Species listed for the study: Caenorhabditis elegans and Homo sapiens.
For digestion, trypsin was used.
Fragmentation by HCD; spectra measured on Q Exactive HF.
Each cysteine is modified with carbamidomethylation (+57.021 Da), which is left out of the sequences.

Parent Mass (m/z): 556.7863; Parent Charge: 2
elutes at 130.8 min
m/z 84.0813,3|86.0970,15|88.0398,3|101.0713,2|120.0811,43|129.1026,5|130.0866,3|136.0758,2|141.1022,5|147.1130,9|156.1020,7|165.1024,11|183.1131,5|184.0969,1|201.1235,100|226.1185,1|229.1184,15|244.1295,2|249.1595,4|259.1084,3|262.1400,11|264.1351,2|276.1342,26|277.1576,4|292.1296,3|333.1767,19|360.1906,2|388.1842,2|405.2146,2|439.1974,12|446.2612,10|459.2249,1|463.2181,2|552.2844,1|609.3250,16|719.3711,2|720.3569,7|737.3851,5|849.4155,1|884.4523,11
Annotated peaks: 147.1130 [y1 +K], 262.1400 [y2 +D], 333.1767 [y3 +A], 446.2612 [y4 +I], 609.3250 [y5 +Y], 737.3851 [y6 +Q], 884.4523 [y7 +F], 229.1184 [b2 +DI], 129.1026 [y1-H2O], 130.0866 [y1-NH3], 244.1295 [y2-H2O], 719.3711 [y6-H2O], 720.3569 [y6-NH3], 360.1906 [y6-H2O++], 88.0398 [a1], 201.1235 [a2], 264.1351 [internal QY-CO], 276.1342 [internal FQ], 292.1296 [internal QY], 405.2146 [internal QYI], 439.1974 [internal FQY], 463.2181 [internal YIAD], 552.2844 [internal IFQY], 84.0813 [immonium K-NH3], 86.0970 [immonium L/I], 101.0713 [immonium Q], 120.0811 [immonium F], 136.0758 [immonium Y]
Candidate peptides:
* DIFQYIADK 0.99
Molecular formula: C52H77N11O16
Theoretical neutral mass: 1111.5550 Da
Mass error: +2.8 ppm
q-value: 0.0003
From protein: Acyl carrier protein (ndab-1, Q9U241)
Protein positions: 120-128
Protein's organism: Caenorhabditis elegans
Measured neutral mass: 1111.558 Da